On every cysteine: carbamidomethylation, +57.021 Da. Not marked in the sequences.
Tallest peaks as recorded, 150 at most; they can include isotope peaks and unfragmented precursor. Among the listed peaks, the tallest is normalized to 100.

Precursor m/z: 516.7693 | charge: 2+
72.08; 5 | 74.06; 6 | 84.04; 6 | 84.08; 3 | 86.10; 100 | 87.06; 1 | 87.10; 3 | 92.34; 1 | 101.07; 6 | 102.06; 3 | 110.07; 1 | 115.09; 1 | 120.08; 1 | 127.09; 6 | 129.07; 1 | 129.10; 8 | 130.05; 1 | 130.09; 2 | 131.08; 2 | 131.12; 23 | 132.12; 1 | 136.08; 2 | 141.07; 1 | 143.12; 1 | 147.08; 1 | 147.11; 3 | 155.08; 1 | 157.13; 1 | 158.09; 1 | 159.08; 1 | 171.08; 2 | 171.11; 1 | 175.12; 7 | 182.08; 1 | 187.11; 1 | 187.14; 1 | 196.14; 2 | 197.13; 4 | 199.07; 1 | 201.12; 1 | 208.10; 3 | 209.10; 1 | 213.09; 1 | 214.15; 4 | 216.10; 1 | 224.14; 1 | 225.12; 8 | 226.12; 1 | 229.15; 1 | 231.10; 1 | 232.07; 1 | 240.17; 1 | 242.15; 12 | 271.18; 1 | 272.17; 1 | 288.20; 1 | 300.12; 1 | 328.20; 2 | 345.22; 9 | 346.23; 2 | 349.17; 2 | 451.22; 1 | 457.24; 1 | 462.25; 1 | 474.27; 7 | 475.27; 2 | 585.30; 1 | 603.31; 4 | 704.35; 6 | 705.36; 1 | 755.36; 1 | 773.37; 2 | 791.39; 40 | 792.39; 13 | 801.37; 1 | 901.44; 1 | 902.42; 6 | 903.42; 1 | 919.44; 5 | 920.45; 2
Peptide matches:
  IQSTEEGIR: 0.99
PTMs: none
Mass error: -0.7 ppm
From protein: Myomesin-1 (myom1b, A0A8M6Z7G3)
Organism: Danio rerio
Observed mass: 1031.524 Da
Order not fixed by the main ion series: none
Ions assigned: {"74.06": "T immonium", "84.04": "E-H2O immonium", "86.10": "L/I immonium", "87.10": "L/I immonium 13C", "101.07": "Q immonium", "102.06": "E immonium", "143.12": "GI-CO internal", "158.09": "y1-NH3", "171.11": "GI internal", "175.12": "y1", "213.09": "TE-H2O internal", "214.15": "a2", "216.10": "QS internal", "224.14": "b2-H2O", "225.12": "b2-NH3", "231.10": "TE internal", "242.15": "b2", "271.18": "y2-NH3", "288.20": "y2", "328.20": "y3-NH3", "345.22": "y3", "346.23": "y3 13C", "451.22": "y8-H2O²⁺", "457.24": "y4-NH3", "474.27": "y4", "475.27": "y4 13C", "585.30": "y5-H2O", "603.31": "y5", "704.35": "y6", "705.36": "y6 13C", "773.37": "y7-H2O", "791.39": "y7", "792.39": "y7 13C", "901.44": "y8-H2O", "902.42": "y8-NH3", "919.44": "y8", "920.45": "y8 13C"}

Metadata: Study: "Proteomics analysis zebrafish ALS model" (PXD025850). Species: Danio rerio. Sample details: material: whole larvae; time: 6 days post fertilization. The digest was prepared with trypsin. The peptides were measured on Q Exactive.